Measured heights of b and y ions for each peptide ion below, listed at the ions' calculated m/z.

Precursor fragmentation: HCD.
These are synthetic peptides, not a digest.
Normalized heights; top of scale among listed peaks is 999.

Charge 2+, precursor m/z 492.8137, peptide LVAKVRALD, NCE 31
m=772.468 h=999 y7
m=386.737 h=440 y7++
m=213.160 h=290 b2
m=573.336 h=290 y5
m=436.272 h=270 y8++
m=701.430 h=220 y6
m=351.219 h=90 y6++
m=871.536 h=80 y8
m=412.292 h=70 b4
m=474.267 h=70 y4
m=426.295 h=40 b8++
m=284.197 h=30 b3
m=369.753 h=30 b7++
m=134.045 h=20 y1
m=738.498 h=20 b7
m=334.234 h=10 b6++
m=511.360 h=10 b5

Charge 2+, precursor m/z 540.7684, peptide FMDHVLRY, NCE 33
m=802.421 h=999 y6
m=687.394 h=669 y5
m=550.335 h=639 y4
m=344.200 h=480 y5++
m=451.266 h=440 y3
m=467.234 h=420 y7++
m=401.714 h=410 y6++
m=933.461 h=230 y7
m=450.231 h=140 b7++
m=338.182 h=130 y2
m=531.202 h=120 b4
m=182.081 h=90 y1
m=630.270 h=90 b5
m=279.116 h=80 b2
m=394.143 h=80 b3
m=743.354 h=30 b6

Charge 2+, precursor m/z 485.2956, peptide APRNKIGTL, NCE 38
m=567.336 h=999 b5
m=680.420 h=410 b6
m=233.150 h=330 y2
m=132.102 h=320 y1
m=340.714 h=270 b6++
m=737.442 h=270 b7
m=369.224 h=210 b7++
m=419.748 h=170 b8++
m=439.241 h=160 b4
m=325.198 h=140 b3
m=449.777 h=110 y8++
m=284.172 h=90 b5++
m=290.171 h=80 y3
m=645.393 h=60 y6
m=898.547 h=60 y8
m=169.097 h=50 b2
m=323.200 h=50 y6++
m=801.494 h=40 y7
m=838.489 h=40 b8
m=531.350 h=20 y5

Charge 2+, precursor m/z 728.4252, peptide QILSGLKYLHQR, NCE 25
m=607.854 h=999 y10++
m=1101.616 h=699 y9
m=716.384 h=569 y5
m=1214.700 h=529 y10
m=242.150 h=410 b2
m=844.479 h=400 y6
m=1014.584 h=350 y8
m=440.236 h=320 y3
m=553.320 h=280 y4
m=175.119 h=250 y1
m=355.234 h=190 b3
m=303.178 h=180 y2
m=664.396 h=160 y11++
m=957.563 h=150 y7
m=551.312 h=130 y9++
m=612.372 h=120 b6
m=903.530 h=110 b8
m=442.266 h=100 b4
m=740.466 h=100 b7
m=499.287 h=90 b5
m=1016.614 h=90 b9
m=1153.673 h=90 b10
m=1281.731 h=70 b11

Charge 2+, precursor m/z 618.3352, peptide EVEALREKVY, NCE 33
m=182.081 h=999 y1
m=1007.552 h=959 y8
m=527.798 h=779 b9++
m=955.521 h=649 b8
m=878.509 h=370 y7
m=229.118 h=330 b2
m=281.150 h=250 y2
m=807.472 h=250 y6
m=694.388 h=150 y5
m=504.280 h=140 y8++
m=553.814 h=120 y9++
m=698.383 h=70 b6
m=358.161 h=60 b3
m=429.198 h=60 b4
m=439.758 h=60 y7++
m=478.264 h=30 b8++